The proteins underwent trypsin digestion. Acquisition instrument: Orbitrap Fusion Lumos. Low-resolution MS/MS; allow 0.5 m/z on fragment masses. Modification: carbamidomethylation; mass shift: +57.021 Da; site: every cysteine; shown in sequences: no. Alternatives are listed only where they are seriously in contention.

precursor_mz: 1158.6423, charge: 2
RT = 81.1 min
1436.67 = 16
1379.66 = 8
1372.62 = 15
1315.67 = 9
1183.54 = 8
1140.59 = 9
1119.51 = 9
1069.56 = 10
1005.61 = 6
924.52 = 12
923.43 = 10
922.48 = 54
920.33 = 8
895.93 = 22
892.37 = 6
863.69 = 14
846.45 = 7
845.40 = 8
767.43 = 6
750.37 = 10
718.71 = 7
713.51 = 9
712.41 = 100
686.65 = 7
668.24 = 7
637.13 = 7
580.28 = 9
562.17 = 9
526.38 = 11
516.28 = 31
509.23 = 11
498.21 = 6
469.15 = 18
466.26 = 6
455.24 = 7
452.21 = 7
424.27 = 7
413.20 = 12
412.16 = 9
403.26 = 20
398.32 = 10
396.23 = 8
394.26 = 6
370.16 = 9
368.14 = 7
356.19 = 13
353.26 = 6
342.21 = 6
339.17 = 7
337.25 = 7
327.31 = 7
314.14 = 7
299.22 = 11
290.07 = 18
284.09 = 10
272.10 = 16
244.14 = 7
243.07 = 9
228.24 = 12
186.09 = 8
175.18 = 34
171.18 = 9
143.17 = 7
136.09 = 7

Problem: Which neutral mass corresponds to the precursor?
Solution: Mass (neutral) 2315.270 Da, computed as (m/z − 1.00728) × 2.

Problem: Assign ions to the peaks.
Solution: 175.18: y1; 290.07: y2; 403.26: y3; 516.28: y4; 712.41: y6; 922.48: y8; 1069.56: y9; 1183.54: y10; 1379.66: y12; 1436.67: y13; 895.93: y17++; 924.52: y18++; 171.18: b2; 284.09: b3; 398.32: b4; 469.15: b5; 526.38: b6; 767.43: b9; 272.10: y2-H2O; 452.21: b5-NH3; 509.23: b6-NH3; 750.37: b9-NH3; 920.33: b11-NH3; 143.17: a2; 370.16: a4; 713.51: y6 M+1; 923.43: y8 M+1

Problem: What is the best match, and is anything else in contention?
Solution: AVINAGPGSLGPVNM[Oxidation]PIPVIIDR (very high, 99%)

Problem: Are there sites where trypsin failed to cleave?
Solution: It has none.

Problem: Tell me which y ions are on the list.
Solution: y1, y2, y3, y4, y6, y8, y9, y10, y12, y13, y17 and y18.

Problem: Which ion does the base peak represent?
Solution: m/z 712.41 is y6: the last 6 residues (PVIIDR), charge 1+.

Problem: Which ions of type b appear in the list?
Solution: b2, b3, b4, b5, b6 and b9.